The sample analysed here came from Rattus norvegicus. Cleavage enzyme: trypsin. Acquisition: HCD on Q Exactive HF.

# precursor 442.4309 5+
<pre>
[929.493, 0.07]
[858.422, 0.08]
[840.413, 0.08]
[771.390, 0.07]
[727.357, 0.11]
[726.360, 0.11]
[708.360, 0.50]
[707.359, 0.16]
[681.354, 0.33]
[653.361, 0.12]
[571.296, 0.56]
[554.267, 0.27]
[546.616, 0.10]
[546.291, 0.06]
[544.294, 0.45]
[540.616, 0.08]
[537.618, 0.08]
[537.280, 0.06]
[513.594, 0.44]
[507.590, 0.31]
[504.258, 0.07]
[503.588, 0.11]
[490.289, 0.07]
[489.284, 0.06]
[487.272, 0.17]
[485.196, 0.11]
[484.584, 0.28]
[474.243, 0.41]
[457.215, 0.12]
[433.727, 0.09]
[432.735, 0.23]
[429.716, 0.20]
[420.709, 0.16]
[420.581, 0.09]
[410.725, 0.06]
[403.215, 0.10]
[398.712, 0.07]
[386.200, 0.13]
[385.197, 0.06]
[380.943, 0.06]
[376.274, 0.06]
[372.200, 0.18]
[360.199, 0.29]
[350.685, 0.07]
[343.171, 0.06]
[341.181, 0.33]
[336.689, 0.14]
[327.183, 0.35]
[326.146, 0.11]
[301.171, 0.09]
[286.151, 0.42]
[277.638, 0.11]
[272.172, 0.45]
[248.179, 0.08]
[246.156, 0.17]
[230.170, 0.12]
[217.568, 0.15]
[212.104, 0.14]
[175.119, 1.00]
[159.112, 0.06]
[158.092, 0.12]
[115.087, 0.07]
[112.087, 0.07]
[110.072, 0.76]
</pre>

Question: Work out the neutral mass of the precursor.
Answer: Applying (m/z − 1.00728) × 5 yields 2207.118 Da.

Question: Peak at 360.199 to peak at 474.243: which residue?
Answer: Difference 114.044, in line with asparagine (N) (residue mass 114.043).

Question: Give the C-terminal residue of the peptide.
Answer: R (arginine).

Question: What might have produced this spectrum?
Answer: [TMT6plex]-GAEGHPGERPPHSVPNNAR
Probability correct: 0.99

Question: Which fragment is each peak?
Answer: 110.072 -> imm. H, 112.087 -> imm. R-NH3, 158.092 -> y1-NH3, 175.119 -> y1, 212.104 -> internal PN, 230.170 -> whole tag, 246.156 -> y2, 277.638 -> y5-NH3++, 286.151 -> y5++, 326.146 -> internal PNN, 341.181 -> b5++, 343.171 -> y3-NH3, 360.199 -> y3, 457.215 -> y4-NH3, 474.243 -> y4, 484.584 -> b12+++, 487.272 -> b3, 513.594 -> b13+++, 537.280 -> internal PGERP, 544.294 -> b4, 546.616 -> b14+++, 554.267 -> y5-NH3, 571.296 -> y5, 653.361 -> a5, 681.354 -> b5, 707.359 -> y13-NH3++

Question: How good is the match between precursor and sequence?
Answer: Calculated m/z 442.4302 implies an error of +1.5 ppm.

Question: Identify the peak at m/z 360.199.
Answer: m/z 360.199 is assigned as y3, that is, the last 3 residues (NAR), charge 1+.

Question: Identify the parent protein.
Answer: N-alpha-acetyltransferase 30 (Naa30, D3ZWS6), residues 135 to 153.

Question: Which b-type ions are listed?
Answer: b3, b4, b5, b12, b13 and b14.